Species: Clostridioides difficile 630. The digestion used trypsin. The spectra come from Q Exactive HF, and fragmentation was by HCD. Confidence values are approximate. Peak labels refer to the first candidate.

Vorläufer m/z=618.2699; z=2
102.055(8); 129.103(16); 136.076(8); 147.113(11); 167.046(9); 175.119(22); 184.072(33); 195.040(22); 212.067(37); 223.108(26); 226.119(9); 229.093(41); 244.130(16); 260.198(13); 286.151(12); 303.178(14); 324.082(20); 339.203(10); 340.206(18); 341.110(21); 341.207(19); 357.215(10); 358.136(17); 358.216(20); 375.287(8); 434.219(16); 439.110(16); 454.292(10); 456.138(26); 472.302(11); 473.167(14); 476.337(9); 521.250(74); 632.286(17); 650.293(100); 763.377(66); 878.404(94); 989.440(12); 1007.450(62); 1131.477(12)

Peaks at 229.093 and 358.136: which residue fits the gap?
They sit 129.043 apart, and that matches glutamate (E) (residue mass 129.043).

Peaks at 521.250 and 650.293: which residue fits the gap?
The spacing of 129.043 matches glutamate (E), whose residue mass is 129.043.

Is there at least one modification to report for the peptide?
The answer is no.

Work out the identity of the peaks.
175.119  y(1)
303.178  y(2)
434.219  y(3)
521.250  y(4)
650.293  y(5)
763.377  y(6)
878.404  y(7)
1007.450  y(8)
229.093  b(2)
358.136  b(3)
473.167  b(4)
286.151  y(2)-NH3
632.286  y(5)-H2O
989.440  y(8)-H2O
212.067  b(2)-NH3
341.110  b(3)-NH3
456.138  b(4)-NH3
102.055  imm(E)

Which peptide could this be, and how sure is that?
NNEDIESMQR
Confidence in the match: 0.99
Not ruled out: none in contention

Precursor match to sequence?
Calculated m/z: 618.2697; error: +0.3 ppm.